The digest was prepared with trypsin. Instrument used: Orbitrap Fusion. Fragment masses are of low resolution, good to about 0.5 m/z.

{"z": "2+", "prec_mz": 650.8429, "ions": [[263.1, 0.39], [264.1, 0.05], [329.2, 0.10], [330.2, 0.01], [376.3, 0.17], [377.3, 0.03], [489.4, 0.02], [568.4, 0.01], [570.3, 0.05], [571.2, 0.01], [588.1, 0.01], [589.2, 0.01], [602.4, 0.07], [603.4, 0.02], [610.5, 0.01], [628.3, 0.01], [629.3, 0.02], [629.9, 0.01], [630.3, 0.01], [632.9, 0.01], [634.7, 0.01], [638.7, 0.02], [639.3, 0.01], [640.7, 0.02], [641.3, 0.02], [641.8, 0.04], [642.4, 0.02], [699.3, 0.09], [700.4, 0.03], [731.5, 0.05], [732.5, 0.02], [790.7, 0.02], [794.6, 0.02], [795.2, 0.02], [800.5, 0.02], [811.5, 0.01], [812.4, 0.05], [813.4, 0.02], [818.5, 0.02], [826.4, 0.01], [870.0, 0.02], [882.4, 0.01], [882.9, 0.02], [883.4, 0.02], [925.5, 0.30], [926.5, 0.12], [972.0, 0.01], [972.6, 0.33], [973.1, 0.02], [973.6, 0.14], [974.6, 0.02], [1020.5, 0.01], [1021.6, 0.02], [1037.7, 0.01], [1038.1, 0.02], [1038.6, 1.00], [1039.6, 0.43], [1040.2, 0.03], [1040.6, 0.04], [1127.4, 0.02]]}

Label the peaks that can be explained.
y2 (263.1); y3 (376.3); y4 (489.4); y5 (602.4); y6 (731.5); y7 (818.5); y9 (972.6); b3 (329.2); b6 (570.3); b7 (699.3); b8 (812.4); b9 (925.5); b10 (1038.6); prec-H2O^2+ (641.8); y3 iso1 (377.3); b6 iso1 (571.2); y5 iso1 (603.4); b7 iso1 (700.4); y6 iso1 (732.5); b8 iso1 (813.4); b9 iso1 (926.5); b10 iso1 (1039.6)

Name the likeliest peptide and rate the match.
AEQPGSELLLPF, secure, 99%

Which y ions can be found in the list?
y2, y3, y4, y5, y6, y7 and y9.

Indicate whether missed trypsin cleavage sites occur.
Zero.

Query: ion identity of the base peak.
m/z 1038.6 is b10: the first 10 residues (AEQPGSELLL), charge 1+.

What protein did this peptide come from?
Extracellular solute-binding protein, family 5 (Blon_2419, B7GP78, Bifidobacterium longum), residues 365 to 376.